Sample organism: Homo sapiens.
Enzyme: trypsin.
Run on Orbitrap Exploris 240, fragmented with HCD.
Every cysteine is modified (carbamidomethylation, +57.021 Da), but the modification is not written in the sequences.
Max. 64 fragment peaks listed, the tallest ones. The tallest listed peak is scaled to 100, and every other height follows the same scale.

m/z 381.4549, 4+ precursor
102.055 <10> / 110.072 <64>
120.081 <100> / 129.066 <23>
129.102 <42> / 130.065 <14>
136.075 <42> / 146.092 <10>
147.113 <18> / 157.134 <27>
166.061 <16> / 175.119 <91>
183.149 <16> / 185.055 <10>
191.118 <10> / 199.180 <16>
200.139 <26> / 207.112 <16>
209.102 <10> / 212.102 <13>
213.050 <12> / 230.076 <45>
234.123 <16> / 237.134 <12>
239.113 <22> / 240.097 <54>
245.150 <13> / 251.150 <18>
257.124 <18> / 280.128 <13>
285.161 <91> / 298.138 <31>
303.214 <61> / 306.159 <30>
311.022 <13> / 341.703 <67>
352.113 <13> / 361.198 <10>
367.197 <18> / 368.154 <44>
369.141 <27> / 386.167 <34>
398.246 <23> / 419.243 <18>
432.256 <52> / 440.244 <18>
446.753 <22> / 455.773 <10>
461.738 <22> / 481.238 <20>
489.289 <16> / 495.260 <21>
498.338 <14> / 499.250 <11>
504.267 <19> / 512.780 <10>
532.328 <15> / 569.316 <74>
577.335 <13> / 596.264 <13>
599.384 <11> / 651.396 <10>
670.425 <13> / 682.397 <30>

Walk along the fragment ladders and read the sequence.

The precursor, m/z 381.4549 with charge state 4+, has neutral mass 1521.790 Da.

y series, C-terminal residue first, counted from water plus a proton (19.018):
y1 175.119: +156.101 = R
y2 303.214: +128.095 = K
y3 432.256: +129.042 = E
y4 569.316: +137.060 = H
y5 682.397: +113.081 = L/I
Subtract the last y ion from the whole peptide (MH+): 840.40 = an unresolved gap

We read the b series from the N-terminus, starting from a proton (1.007):
b2 257.124: +256.117 = a mass that would fit Q + Q
b3 386.167: +129.043 = E
b4 499.250: +113.083 = L/I

Given the precursor mass, the b ion at 499.250 and the y ion at 682.397 break bonds that are 342.16 apart: an unresolved gap

The steps fix <256.117>EL<342.16>LHEKR, where a mass stands for residues that they leave open. L is written for L/I.

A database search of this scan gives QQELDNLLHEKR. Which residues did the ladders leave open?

The gap of 256.117 is QQ, calculated 256.117.
The gap of 342.16 is DNL, calculated 342.154.
Total: 1521.790 Da calculated, 1521.790 Da from the precursor.

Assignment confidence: almost certain, 99%
Fragment matches:
  175.119 y1
  303.214 y2
  432.256 y3
  569.316 y4
  285.161 y4^2+
  682.397 y5
  341.703 y5^2+
  398.246 y6^2+
  512.780 y8^2+
  257.124 b2
  386.167 b3
  499.250 b4
  446.753 y7-17^2+
  504.267 y8-17^2+
  239.113 b2-18
  240.097 b2-17
  368.154 b3-18
  369.141 b3-17
  481.238 b4-18
  596.264 b5-18
  230.076 internal DN
  251.150 internal LH
  102.055 immonium E
  110.072 immonium H